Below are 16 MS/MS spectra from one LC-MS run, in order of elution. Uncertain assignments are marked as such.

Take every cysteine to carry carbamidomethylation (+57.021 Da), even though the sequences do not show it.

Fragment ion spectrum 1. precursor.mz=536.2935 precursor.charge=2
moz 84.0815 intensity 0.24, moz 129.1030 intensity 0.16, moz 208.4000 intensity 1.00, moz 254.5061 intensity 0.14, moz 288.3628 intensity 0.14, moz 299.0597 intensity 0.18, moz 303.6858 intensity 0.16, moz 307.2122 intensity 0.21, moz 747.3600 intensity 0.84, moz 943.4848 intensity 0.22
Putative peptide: KPVPESATSR - 60%; alternatively another sequence or form - 40%
Observed mass: 1070.572 Da
What each peak is: [(84.0815, "Imm-K-NH3"), (307.2122, "b3-H2O"), (747.3600, "y7"), (943.4848, "y9")]

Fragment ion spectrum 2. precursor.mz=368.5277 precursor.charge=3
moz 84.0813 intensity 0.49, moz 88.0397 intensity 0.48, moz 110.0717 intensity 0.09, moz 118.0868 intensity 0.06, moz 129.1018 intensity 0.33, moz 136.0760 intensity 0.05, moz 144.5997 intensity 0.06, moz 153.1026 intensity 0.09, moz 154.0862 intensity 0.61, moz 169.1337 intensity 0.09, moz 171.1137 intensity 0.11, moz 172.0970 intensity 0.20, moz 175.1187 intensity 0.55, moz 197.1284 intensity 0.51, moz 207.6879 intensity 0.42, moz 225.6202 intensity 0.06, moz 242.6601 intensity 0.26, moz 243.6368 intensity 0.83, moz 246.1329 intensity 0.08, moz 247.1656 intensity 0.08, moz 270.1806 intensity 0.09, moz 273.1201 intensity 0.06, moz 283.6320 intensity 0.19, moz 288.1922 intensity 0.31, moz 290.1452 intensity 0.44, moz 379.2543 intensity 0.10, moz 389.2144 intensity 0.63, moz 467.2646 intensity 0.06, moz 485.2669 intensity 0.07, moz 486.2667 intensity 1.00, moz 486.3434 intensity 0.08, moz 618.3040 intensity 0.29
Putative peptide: KVSTSDPVDR - 90%
Chemical formula: C45H78N14O18
Error: -0.5 ppm
Matched intensity: 62%
Backbone bonds with an ion: 4 of 9
Observed mass: 1102.561 Da
Order taken from the database: K1-D6
What each peak is: [(84.0813, "Imm-K-NH3"), (88.0397, "Imm-D"), (169.1337, "internal PV-CO"), (175.1187, "y1"), (197.1284, "internal PV"), (243.6368, "y4^2"), (273.1201, "y2-NH3"), (290.1452, "y2"), (389.2144, "y3"), (485.2669, "b5-H2O"), (486.2667, "y4"), (618.3040, "b6")]

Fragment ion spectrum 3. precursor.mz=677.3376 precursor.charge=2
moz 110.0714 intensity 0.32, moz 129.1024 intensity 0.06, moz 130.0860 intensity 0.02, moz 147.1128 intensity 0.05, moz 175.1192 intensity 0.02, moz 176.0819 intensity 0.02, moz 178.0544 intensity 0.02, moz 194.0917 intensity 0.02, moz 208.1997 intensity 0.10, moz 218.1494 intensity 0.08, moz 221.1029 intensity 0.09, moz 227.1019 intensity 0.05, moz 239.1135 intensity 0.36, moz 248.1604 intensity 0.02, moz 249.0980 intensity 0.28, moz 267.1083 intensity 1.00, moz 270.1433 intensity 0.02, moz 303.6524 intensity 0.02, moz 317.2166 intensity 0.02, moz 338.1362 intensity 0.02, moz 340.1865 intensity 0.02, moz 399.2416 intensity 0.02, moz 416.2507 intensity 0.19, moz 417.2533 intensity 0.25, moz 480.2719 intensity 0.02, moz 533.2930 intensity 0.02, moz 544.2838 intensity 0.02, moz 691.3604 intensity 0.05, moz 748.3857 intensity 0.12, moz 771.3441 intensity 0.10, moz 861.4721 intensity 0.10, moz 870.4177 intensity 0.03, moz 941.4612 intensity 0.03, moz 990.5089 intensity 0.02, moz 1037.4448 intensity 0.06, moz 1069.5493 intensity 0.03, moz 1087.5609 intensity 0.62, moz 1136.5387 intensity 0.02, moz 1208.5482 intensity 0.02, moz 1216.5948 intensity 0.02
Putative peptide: HEPEIGGTTDVAK - 99%
Chemical formula: C57H92N16O22
Error: +2.5 ppm
Matched intensity: 77%
Backbone bonds with an ion: 10 of 12
Observed mass: 1352.661 Da
Order taken from the database: G7-T8, T9-D10
What each peak is: [(110.0714, "Imm-H"), (129.1024, "y1-H2O"), (130.0860, "y1-NH3"), (147.1128, "y1"), (218.1494, "y2"), (227.1019, "internal EP"), (239.1135, "a2"), (249.0980, "b2-H2O"), (267.1083, "b2"), (317.2166, "y3"), (340.1865, "internal PEI"), (533.2930, "y5"), (544.2838, "y11^2"), (691.3604, "y7"), (748.3857, "y8"), (861.4721, "y9"), (990.5089, "y10"), (1037.4448, "b10"), (1069.5493, "y11-H2O"), (1087.5609, "y11"), (1216.5948, "y12")]

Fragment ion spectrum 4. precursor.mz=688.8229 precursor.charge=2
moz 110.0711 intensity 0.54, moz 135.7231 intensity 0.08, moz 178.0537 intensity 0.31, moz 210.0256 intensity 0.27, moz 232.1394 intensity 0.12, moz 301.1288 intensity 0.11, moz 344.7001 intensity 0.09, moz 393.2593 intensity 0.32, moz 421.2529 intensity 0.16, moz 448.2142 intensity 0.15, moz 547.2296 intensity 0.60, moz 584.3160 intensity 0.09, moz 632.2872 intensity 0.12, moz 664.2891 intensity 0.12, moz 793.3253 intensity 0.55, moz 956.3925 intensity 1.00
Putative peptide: LGLHYETDSEGR - 99%
Chemical formula: C58H89N17O22
Error: -4.0 ppm
Matched intensity: 84%
Backbone bonds with an ion: 7 of 11
Observed mass: 1375.631 Da
Order taken from the database: G2-L3, T7-D8, S9-E10, G11-R12
What each peak is: [(110.0711, "Imm-H"), (232.1394, "y2"), (301.1288, "internal HY"), (393.2593, "a4"), (421.2529, "b4"), (448.2142, "y4"), (547.2296, "y9^2"), (584.3160, "b5"), (632.2872, "y11^2"), (664.2891, "y6"), (793.3253, "y7"), (956.3925, "y8")]

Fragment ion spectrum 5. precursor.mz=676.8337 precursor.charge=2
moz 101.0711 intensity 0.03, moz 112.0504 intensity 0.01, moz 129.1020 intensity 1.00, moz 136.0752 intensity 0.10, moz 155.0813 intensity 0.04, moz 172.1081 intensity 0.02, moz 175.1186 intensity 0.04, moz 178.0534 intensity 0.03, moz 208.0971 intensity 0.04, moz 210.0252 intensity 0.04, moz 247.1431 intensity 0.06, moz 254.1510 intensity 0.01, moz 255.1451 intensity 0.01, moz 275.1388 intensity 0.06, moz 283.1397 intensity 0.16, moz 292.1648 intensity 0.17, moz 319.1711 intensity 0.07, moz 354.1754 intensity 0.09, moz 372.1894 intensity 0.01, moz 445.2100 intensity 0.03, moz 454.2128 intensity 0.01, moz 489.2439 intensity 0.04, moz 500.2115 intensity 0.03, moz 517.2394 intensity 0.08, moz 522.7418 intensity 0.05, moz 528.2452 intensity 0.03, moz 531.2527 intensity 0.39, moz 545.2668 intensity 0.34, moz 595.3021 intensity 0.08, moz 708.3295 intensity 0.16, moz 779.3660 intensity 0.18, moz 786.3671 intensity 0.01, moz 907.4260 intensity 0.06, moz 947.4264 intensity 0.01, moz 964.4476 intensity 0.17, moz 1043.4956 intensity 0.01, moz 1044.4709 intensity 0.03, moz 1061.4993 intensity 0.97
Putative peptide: YKPGQAYPEGSR - 99%
Chemical formula: C60H89N17O19
Error: +0.6 ppm
Matched intensity: 72%
Backbone bonds with an ion: 9 of 11
Observed mass: 1351.653 Da
Order taken from the database: P8-E9, G10-S11
What each peak is: [(101.0711, "Imm-Q"), (136.0752, "Imm-Y"), (155.0813, "internal PG"), (175.1186, "y1"), (275.1388, "b2-NH3"), (283.1397, "internal PGQ"), (292.1648, "b2"), (319.1711, "y3"), (354.1754, "internal PGQA"), (372.1894, "b3-NH3"), (445.2100, "y8-H2O^2"), (454.2128, "y8^2"), (517.2394, "internal PGQAY"), (522.7418, "y10-NH3^2"), (528.2452, "y5-NH3"), (531.2527, "y10^2"), (545.2668, "y5"), (595.3021, "y11^2"), (708.3295, "y6"), (779.3660, "y7"), (907.4260, "y8"), (947.4264, "y9-NH3"), (964.4476, "y9"), (1043.4956, "y10-H2O"), (1044.4709, "y10-NH3"), (1061.4993, "y10")]

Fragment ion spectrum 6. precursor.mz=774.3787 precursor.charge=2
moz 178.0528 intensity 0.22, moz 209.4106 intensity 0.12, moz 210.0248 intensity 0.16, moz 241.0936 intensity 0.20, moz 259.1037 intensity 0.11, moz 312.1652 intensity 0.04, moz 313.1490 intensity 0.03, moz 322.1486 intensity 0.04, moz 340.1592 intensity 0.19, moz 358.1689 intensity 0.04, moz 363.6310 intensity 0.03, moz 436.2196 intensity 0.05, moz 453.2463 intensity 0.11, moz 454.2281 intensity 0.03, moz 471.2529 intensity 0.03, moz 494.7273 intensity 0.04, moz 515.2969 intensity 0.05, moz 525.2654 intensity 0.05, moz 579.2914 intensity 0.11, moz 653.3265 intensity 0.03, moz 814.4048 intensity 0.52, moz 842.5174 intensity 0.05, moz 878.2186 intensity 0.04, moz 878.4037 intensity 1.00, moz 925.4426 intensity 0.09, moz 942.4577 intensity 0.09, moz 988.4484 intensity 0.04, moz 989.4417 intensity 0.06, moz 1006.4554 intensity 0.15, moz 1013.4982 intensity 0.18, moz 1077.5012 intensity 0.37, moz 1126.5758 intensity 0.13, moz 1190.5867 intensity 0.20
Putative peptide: GNSVLAQPSDSGM[Oxidation]IR - 90%
Chemical formula: C62H106N20O24S
Error: +1.2 ppm
Matched intensity: 79%
Backbone bonds with an ion: 6 of 14
Observed mass: 1546.743 Da
Order taken from the database: G1-S3, P8-D10, S11-R15
What each peak is: [(241.0936, "b3-H2O"), (259.1037, "b3"), (313.1490, "internal QPS"), (340.1592, "b4-H2O"), (358.1689, "b4"), (453.2463, "b5-H2O"), (454.2281, "b5-NH3"), (471.2529, "b5"), (494.7273, "y9-H2O^2"), (515.2969, "y5-CH4SO"), (525.2654, "b6-NH3"), (579.2914, "y5"), (653.3265, "b7-NH3"), (814.4048, "y8-CH4SO"), (878.4037, "y8"), (942.4577, "y9-CH4SO"), (988.4484, "y9-H2O"), (989.4417, "y9-NH3"), (1006.4554, "y9"), (1013.4982, "y10-CH4SO"), (1077.5012, "y10"), (1190.5867, "y11")]

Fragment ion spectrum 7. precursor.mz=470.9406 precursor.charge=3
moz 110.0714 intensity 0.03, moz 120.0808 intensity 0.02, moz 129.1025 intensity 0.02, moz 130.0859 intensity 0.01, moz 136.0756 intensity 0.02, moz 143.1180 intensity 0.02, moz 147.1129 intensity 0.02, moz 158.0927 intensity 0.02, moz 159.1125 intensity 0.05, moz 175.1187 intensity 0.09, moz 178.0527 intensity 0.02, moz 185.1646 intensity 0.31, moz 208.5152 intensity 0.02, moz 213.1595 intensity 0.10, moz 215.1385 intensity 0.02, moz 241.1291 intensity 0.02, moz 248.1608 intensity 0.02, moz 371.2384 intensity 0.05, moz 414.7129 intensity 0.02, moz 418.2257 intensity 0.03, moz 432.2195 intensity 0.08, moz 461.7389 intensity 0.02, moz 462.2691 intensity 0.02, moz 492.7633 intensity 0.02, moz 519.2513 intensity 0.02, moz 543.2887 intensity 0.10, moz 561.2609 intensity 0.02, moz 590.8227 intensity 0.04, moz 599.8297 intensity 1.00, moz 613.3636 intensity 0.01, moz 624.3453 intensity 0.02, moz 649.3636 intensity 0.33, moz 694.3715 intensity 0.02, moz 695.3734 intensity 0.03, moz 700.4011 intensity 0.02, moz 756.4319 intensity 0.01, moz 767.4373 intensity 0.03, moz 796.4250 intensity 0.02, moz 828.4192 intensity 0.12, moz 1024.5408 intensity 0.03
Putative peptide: IVLTRPAVEAGER - 99%
Chemical formula: C61H107N19O19
Error: +0.6 ppm
Matched intensity: 81%
Backbone bonds with an ion: 8 of 12
Observed mass: 1409.800 Da
Order taken from the database: P6-V8, A10-E12
What each peak is: [(158.0927, "y1-NH3"), (175.1187, "y1"), (185.1646, "a2"), (213.1595, "b2"), (215.1385, "internal LT"), (371.2384, "internal LTR"), (414.7129, "y8^2"), (432.2195, "y4"), (492.7633, "y9^2"), (543.2887, "y10^2"), (561.2609, "y5"), (590.8227, "y11-H2O^2"), (599.8297, "y11^2"), (649.3636, "y12^2"), (828.4192, "y8")]

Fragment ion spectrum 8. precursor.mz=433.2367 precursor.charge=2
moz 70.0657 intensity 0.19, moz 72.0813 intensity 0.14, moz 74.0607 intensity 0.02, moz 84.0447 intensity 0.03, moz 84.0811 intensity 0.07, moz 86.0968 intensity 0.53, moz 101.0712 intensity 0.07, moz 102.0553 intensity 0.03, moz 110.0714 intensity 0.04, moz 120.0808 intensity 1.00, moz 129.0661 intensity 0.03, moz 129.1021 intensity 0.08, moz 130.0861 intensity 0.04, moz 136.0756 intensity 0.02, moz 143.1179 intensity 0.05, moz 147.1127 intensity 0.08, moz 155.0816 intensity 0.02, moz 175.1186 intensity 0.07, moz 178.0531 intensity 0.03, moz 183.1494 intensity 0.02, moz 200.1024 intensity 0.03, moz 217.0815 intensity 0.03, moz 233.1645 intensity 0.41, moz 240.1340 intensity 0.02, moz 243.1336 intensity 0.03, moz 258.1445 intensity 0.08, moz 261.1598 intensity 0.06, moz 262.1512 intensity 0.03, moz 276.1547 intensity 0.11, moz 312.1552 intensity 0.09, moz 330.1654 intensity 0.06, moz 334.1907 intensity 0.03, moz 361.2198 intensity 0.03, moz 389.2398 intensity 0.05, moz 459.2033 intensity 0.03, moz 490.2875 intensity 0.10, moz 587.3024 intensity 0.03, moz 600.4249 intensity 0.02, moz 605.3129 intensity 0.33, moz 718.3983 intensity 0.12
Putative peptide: FLDTLEK - 99%
Chemical formula: C40H64N8O13
Error: -0.5 ppm
Matched intensity: 79%
Backbone bonds with an ion: 6 of 6
Observed mass: 864.459 Da
Order taken from the database: none
What each peak is: [(74.0607, "Imm-T"), (84.0447, "Imm-E-H2O"), (84.0811, "Imm-K-NH3"), (86.0968, "Imm-L/I"), (102.0553, "Imm-E"), (120.0808, "Imm-F"), (129.1021, "y1-H2O"), (130.0861, "y1-NH3"), (147.1127, "y1"), (217.0815, "internal DT"), (233.1645, "a2"), (243.1336, "internal LE"), (258.1445, "y2-H2O"), (261.1598, "b2"), (276.1547, "y2"), (312.1552, "internal LDT-H2O"), (330.1654, "internal LDT"), (389.2398, "y3"), (490.2875, "y4"), (587.3024, "y5-H2O"), (605.3129, "y5"), (718.3983, "y6")]

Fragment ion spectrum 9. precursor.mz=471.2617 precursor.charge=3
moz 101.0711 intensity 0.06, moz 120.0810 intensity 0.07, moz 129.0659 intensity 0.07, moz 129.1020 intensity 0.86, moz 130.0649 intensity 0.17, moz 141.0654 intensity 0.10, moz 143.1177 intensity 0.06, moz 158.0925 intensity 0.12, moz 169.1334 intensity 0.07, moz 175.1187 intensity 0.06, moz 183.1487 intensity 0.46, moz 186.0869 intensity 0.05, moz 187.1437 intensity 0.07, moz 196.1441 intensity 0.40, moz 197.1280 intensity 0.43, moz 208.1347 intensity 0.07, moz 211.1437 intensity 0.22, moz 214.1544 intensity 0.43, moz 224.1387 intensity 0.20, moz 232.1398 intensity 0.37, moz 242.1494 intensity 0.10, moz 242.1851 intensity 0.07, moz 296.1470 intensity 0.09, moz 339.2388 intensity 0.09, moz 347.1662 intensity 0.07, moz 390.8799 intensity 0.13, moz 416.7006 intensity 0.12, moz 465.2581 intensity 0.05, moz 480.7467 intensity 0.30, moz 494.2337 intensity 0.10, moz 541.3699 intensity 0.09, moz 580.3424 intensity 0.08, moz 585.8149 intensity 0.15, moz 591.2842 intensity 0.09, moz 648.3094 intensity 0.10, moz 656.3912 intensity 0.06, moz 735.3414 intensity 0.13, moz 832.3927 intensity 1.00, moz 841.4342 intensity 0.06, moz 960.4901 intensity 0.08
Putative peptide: QLPIKPSGPFDGR - 99%
Chemical formula: C64H102N18O18
Error: +0.9 ppm
Matched intensity: 65%
Backbone bonds with an ion: 10 of 12
Observed mass: 1410.763 Da
Order taken from the database: Q1-L2, P3-I4
What each peak is: [(101.0711, "a1"), (120.0810, "Imm-F"), (158.0925, "y1-NH3"), (175.1187, "y1"), (183.1487, "internal LP-CO"), (211.1437, "internal LP"), (214.1544, "a2"), (224.1387, "b2-H2O"), (232.1398, "y2"), (242.1494, "b2"), (242.1851, "internal IK"), (296.1470, "y5^2"), (339.2388, "internal PIK"), (347.1662, "y3"), (390.8799, "y11^3"), (416.7006, "y8^2"), (465.2581, "precursor-H2O^3"), (480.7467, "y9^2"), (494.2337, "y4"), (580.3424, "internal PIKPSG"), (585.8149, "y11^2"), (591.2842, "y5"), (648.3094, "y6"), (735.3414, "y7"), (832.3927, "y8"), (960.4901, "y9")]

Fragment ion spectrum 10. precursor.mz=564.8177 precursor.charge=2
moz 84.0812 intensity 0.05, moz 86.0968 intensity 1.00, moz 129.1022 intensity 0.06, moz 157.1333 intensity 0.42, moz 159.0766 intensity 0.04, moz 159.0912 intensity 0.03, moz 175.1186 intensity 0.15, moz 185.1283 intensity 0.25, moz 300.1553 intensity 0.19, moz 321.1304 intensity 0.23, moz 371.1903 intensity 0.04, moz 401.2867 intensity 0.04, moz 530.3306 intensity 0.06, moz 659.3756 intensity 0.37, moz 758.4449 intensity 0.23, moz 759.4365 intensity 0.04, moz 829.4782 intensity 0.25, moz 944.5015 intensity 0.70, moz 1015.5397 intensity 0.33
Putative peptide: IADAVEELLR - 99%
Chemical formula: C49H85N13O17
Error: +2.0 ppm
Matched intensity: 90%
Backbone bonds with an ion: 8 of 9
Observed mass: 1127.621 Da
Order taken from the database: none
What each peak is: [(86.0968, "Imm-L/I"), (157.1333, "a2"), (175.1186, "y1"), (185.1283, "b2"), (300.1553, "b3"), (371.1903, "b4"), (401.2867, "y3"), (530.3306, "y4"), (659.3756, "y5"), (758.4449, "y6"), (829.4782, "y7"), (944.5015, "y8"), (1015.5397, "y9")]

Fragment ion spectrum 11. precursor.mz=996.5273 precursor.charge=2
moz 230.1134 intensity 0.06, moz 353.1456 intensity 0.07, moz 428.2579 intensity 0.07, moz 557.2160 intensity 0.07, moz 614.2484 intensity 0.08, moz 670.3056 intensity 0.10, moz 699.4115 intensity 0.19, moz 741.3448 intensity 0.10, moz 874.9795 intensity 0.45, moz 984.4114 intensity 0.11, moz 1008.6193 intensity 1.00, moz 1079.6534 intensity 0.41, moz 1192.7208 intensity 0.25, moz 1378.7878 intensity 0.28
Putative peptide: GGEPGSEGELAPLVLSAGPVR - 90%
Chemical formula: C86H142N24O30
Error: +3.9 ppm
Matched intensity: 90%
Backbone bonds with an ion: 7 of 20
Observed mass: 1991.040 Da
Order taken from the database: G1-E3, P4-E7, G8-E9, P12-V14, L15-A17, G18-R21
What each peak is: [(428.2579, "y4"), (557.2160, "internal PGSEGE"), (614.2484, "b7"), (699.4115, "y7"), (874.9795, "y18^2"), (984.4114, "b11"), (1008.6193, "y10"), (1079.6534, "y11"), (1192.7208, "y12"), (1378.7878, "y14")]

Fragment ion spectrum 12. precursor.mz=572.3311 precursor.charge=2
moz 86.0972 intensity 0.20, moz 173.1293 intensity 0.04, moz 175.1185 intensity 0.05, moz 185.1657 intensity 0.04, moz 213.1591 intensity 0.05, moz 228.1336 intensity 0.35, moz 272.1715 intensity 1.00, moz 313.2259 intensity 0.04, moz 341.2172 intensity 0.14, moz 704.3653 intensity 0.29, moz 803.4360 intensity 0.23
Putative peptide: GAVLVGFLDPR - 99%
Chemical formula: C53H86N14O14
Error: +2.5 ppm
Matched intensity: 97%
Backbone bonds with an ion: 5 of 10
Observed mass: 1142.648 Da
Order taken from the database: G1-V3, G6-D9
What each peak is: [(86.0972, "Imm-L/I"), (175.1185, "y1"), (185.1657, "internal VL-CO"), (213.1591, "internal VL"), (228.1336, "b3"), (272.1715, "y2"), (341.2172, "b4"), (704.3653, "y6"), (803.4360, "y7")]

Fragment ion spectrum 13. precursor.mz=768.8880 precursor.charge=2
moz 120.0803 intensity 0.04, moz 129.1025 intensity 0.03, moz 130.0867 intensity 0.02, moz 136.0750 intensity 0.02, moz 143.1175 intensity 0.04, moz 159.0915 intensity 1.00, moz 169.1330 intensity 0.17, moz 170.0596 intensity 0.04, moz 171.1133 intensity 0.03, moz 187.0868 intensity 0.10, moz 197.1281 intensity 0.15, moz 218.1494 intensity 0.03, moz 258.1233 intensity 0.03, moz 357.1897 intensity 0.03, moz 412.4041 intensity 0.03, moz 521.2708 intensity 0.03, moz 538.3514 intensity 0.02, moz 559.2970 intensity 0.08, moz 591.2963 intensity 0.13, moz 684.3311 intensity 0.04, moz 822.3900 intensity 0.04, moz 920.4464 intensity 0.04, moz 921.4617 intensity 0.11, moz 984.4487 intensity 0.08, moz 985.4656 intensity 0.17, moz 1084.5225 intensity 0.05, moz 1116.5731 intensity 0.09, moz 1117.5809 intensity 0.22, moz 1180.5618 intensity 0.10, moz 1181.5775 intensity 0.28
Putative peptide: VAWPVYNWM[Oxidation]GVAK - 90%
Chemical formula: C74H105N17O17S
Error: +1.3 ppm
Matched intensity: 58%
Backbone bonds with an ion: 5 of 12
Observed mass: 1535.761 Da
Order taken from the database: V1-A2, P4-V5, Y6-W8, M9-V11, A12-K13
What each peak is: [(129.1025, "y1-H2O"), (130.0867, "y1-NH3"), (136.0750, "Imm-Y"), (143.1175, "a2"), (159.0915, "Imm-W"), (169.1330, "internal PV-CO"), (171.1133, "b2"), (197.1281, "internal PV"), (218.1494, "y2"), (258.1233, "internal AW"), (357.1897, "b3"), (521.2708, "y5"), (984.4487, "y8"), (1116.5731, "y10-CH4SO"), (1180.5618, "y10")]

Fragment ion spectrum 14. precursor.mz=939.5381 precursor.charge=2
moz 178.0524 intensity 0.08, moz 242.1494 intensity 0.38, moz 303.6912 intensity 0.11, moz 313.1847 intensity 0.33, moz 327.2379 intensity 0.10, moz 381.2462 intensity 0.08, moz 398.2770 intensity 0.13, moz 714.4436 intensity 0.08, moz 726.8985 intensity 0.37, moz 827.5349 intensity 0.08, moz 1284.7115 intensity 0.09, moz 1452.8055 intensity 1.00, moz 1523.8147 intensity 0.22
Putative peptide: LAGLAPAEQEALLLDVVR - 90%
Chemical formula: C84H144N22O26
Error: -0.3 ppm
Matched intensity: 84%
Backbone bonds with an ion: 6 of 17
Observed mass: 1877.062 Da
Order taken from the database: L1-G3, P6-A7, E8-A11, L13-R18
What each peak is: [(242.1494, "b3"), (313.1847, "internal AGLA"), (714.4436, "y6"), (726.8985, "y13^2"), (827.5349, "y7"), (1284.7115, "y11"), (1452.8055, "y13"), (1523.8147, "y14")]

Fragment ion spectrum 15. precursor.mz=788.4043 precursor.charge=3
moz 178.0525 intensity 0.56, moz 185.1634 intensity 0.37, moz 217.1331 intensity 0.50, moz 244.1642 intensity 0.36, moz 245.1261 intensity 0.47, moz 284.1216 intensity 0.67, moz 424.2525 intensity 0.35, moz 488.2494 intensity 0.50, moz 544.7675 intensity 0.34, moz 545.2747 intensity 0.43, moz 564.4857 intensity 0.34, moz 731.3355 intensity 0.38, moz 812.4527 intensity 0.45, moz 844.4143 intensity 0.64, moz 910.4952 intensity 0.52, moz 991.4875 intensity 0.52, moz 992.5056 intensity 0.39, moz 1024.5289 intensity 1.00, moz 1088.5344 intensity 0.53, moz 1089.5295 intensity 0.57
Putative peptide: VLFNELLPADYPFINEPM[Oxidation]PK - 90%
Chemical formula: C112H167N23O31S
Error: -0.4 ppm
Matched intensity: 67%
Backbone bonds with an ion: 6 of 19
Observed mass: 2362.191 Da
Order taken from the database: V1-Y11, N15-E16, P17-M18, P19-K20
What each peak is: [(185.1634, "a2"), (217.1331, "internal PF-CO"), (244.1642, "y2"), (245.1261, "internal PF"), (284.1216, "internal PAD"), (424.2525, "y4-CH4SO"), (488.2494, "y4"), (544.7675, "y9^2"), (731.3355, "y6"), (812.4527, "b7-NH3"), (844.4143, "y7"), (991.4875, "y8"), (1088.5344, "y9"), (1089.5295, "y9 iso1")]

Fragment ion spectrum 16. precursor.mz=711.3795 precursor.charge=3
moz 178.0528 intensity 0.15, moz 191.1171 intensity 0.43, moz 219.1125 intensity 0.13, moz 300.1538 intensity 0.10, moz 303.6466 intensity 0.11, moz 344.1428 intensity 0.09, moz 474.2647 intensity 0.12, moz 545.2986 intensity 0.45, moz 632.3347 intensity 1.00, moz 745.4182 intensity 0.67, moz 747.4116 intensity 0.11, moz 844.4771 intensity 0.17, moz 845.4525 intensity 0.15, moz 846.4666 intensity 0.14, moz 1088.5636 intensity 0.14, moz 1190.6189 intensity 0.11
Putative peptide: AFLDDLAVVTGGEVISAEIGR - 90%
Chemical formula: C94H154N24O32
Error: +0.3 ppm
Matched intensity: 77%
Backbone bonds with an ion: 6 of 20
Observed mass: 2131.117 Da
Order taken from the database: A1-F2, L3-E13, E18-R21
What each peak is: [(191.1171, "a2"), (219.1125, "b2"), (300.1538, "internal DLA"), (344.1428, "internal LDD"), (474.2647, "y4"), (545.2986, "y5"), (632.3347, "y6"), (745.4182, "y7"), (844.4771, "y8")]

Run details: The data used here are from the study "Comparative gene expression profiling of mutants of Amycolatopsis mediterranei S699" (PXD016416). Species: Amycolatopsis mediterranei S699. Proteins were digested with trypsin. Source instrument: Q Exactive.